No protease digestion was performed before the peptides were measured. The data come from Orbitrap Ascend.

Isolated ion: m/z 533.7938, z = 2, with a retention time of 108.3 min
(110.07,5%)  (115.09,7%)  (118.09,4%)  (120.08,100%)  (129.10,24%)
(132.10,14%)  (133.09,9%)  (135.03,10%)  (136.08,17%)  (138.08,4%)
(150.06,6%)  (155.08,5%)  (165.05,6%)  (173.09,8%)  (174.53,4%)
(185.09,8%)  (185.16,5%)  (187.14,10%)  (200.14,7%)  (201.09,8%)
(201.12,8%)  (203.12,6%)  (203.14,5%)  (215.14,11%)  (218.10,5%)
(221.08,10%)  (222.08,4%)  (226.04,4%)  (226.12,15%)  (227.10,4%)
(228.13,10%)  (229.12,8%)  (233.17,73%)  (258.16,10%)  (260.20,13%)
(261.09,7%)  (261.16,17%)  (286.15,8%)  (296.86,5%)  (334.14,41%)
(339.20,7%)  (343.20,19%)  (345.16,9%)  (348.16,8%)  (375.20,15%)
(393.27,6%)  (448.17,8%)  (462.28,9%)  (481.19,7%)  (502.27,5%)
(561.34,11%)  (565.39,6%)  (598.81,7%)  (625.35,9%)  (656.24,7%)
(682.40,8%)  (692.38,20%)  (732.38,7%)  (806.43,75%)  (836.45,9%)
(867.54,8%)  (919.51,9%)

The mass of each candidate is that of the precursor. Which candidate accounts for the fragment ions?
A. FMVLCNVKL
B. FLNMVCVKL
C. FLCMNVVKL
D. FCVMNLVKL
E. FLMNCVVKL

(B)
Matched ions (b and y): 3 for A, 9 for B, 5 for C, 4 for D and 6 for E.

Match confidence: high
Labelled peaks:
132.10 → y1
260.20 → y2
462.28 → y4
561.34 → y5
692.38 → y6
806.43 → y7
919.51 → y8
261.16 → b2
375.20 → b3
233.17 → a2
200.14 → internal LN-CO
228.13 → internal LN
345.16 → internal NMV
448.17 → internal NMVC
120.08 → F immonium